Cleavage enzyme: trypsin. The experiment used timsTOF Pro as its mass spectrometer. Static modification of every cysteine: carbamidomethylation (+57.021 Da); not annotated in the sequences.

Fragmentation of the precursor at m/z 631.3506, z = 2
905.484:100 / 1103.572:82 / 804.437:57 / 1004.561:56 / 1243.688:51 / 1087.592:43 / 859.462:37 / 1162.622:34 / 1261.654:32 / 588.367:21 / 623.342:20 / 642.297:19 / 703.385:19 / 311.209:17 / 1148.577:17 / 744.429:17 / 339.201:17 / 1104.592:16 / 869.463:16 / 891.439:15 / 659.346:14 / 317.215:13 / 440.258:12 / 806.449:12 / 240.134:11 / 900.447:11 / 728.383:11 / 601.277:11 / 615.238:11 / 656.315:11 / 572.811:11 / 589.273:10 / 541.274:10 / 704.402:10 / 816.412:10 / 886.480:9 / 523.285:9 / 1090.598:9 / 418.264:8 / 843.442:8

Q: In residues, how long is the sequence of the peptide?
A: It contains 13 residues.

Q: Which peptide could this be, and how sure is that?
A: VGTVTTDVATAVK
Reliability: near certain

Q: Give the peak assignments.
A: 240.13 b3-H2O, 317.22 y3, 339.20 b4-H2O, 418.26 y4, 572.81 y12-H2O 2+, 588.37 y6, 656.32 b7-H2O, 703.39 y7, 804.44 y8, 905.48 y9, 1004.56 y10, 1087.59 y11-H2O, 1162.62 y12

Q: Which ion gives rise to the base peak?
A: m/z 905.484 is identified as y9, representing the last 9 residues (TTDVATAVK), charge 1+.

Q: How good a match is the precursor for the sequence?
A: The m/z should be 631.3535 in theory, so the error is -4.7 ppm.